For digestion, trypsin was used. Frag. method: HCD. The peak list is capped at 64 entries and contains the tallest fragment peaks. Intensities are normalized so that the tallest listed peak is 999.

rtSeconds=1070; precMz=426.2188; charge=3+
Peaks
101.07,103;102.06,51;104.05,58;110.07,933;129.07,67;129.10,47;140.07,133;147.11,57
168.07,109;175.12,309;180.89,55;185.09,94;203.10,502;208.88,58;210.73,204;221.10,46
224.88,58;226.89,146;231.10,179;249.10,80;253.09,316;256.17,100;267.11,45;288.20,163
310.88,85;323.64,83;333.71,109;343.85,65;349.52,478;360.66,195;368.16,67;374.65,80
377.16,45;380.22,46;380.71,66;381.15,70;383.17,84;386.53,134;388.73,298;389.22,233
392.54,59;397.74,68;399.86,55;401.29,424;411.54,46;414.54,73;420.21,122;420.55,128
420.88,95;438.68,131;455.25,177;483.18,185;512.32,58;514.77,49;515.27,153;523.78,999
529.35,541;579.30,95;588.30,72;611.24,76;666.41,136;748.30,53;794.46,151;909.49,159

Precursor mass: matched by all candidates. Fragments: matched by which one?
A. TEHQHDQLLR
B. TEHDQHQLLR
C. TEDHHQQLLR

Select B (TEHDQHQLLR).

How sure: high
Fragment matches:
y8²⁺: 523.78
immonium H: 110.07
y4: 529.35
a2: 203.10
y8³⁺: 349.52
y3: 401.29
internal HD: 253.09
y1: 175.12
y6-NH3²⁺: 389.22
b4: 483.18
b2: 231.10
y7²⁺: 455.25
y2: 288.20
y7: 909.49
y8-NH3²⁺: 515.27
y6: 794.46
y5: 666.41
b7²⁺: 438.68
parent-H2O³⁺ M+1: 420.55
parent-H2O³⁺: 420.21
y5²⁺: 333.71
immonium Q: 101.07
y9-H2O²⁺: 579.30
internal EH-H2O: 249.10
b6²⁺: 374.65
b5: 611.24
y9²⁺: 588.30
internal HDQ: 381.15
y6²⁺: 397.74
b3: 368.16
y9³⁺: 392.54
y4-NH3: 512.32
b6: 748.30
immonium E: 102.06
y8-H2O²⁺: 514.77
internal EH: 267.11